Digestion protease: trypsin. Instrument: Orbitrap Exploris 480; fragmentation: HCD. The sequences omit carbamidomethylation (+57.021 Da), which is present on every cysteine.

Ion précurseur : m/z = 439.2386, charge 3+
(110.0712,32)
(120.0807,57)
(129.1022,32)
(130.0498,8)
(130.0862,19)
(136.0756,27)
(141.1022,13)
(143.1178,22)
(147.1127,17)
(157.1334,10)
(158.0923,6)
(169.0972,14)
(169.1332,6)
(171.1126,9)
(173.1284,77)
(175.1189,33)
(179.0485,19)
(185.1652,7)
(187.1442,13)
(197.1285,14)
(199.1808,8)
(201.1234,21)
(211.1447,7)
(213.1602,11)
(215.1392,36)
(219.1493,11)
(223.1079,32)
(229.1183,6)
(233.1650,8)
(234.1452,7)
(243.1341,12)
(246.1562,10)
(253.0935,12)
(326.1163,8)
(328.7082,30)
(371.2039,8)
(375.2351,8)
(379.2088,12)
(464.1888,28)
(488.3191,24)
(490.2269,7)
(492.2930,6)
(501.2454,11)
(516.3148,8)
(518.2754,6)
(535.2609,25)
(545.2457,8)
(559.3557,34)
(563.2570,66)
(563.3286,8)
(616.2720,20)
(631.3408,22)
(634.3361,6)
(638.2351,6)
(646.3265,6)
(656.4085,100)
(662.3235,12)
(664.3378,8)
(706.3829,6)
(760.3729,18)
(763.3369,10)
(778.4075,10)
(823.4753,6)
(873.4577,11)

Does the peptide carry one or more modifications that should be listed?
The answer is no.

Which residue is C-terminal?
Lysine, i.e. K.

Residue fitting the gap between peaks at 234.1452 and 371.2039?
Subtraction gives 137.0587, which matches the residue mass of histidine (H) (137.0589).

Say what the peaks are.
y1 +K (147.1127), y2 +S (234.1452), y3 +H (371.2039), y4 +F (518.2754), y5 +Q (646.3265), y6 +N (760.3729), y7 +L (873.4577), b2 +TV (201.1234), y1-H2O (129.1022), y1-NH3 (130.0862), y4-NH3 (501.2454), a2 (173.1284), imm. H (110.0712), imm. F (120.0807)

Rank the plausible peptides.
TVELLNQFHSK
How sure: high, 99%
Competing matches: none in contention

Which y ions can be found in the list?
y1, y2, y3, y4, y5, y6 and y7.

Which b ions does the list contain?
b2.

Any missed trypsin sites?
It has none.

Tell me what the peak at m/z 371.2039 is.
That's y3 at m/z 371.2039, in other words the last 3 residues (HSK), charge 1+.